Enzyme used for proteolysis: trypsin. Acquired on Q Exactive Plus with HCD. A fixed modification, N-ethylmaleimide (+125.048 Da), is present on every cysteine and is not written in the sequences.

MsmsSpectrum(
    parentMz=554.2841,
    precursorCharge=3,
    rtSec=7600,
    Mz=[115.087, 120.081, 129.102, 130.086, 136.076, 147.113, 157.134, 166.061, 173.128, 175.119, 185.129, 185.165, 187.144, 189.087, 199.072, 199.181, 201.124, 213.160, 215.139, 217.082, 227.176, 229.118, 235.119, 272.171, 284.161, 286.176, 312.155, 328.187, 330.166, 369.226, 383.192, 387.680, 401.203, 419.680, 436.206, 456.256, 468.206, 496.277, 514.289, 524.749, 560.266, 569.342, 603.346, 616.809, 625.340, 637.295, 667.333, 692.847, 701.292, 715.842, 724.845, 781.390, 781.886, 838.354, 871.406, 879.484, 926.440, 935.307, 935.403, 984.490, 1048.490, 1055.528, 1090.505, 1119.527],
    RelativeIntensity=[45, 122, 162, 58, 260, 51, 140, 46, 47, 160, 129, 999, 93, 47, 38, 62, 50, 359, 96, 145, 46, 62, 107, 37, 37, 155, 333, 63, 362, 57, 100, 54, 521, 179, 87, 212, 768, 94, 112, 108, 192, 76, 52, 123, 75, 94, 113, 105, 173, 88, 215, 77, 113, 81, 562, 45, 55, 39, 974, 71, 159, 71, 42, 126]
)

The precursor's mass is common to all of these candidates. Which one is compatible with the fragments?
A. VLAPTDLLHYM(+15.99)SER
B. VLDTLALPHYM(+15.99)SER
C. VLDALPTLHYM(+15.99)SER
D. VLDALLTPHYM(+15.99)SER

B

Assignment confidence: near certain
Fragment annotation:
immonium Y: 136.076
int(LA-CO): 157.134
y1: 175.119
int(LA): 185.129
a2: 185.165
int(TL-CO): 187.144
int(DT-CO): 189.087
int(DT-H2O): 199.072
int(LD-CO): 201.124
b2: 213.160
int(TL): 215.139
int(DT): 217.082
int(LD): 229.118
int(PH): 235.119
int(TLA): 286.176
int(LDT-H2O): 312.155
b3: 328.187
int(LDT): 330.166
y6-CH4SO(2+): 387.680
int(DTLA): 401.203
y6(2+): 419.680
y7-CH4SO(2+): 436.206
y7(2+): 468.206
y8(2+): 524.749
y9(2+): 560.266
y10(2+): 616.809
y5-CH4SO: 637.295
y11(2+): 667.333
y12-CH4SO(2+): 692.847
y5: 701.292
y12-H2O(2+): 715.842
y12(2+): 724.845
y13(2+): 781.390
y13(2+) isotope: 781.886
y6: 838.354
y7-CH4SO: 871.406
y7: 935.403
y8-CH4SO: 984.490
y8: 1048.490
y9-CH4SO: 1055.528
y9: 1119.527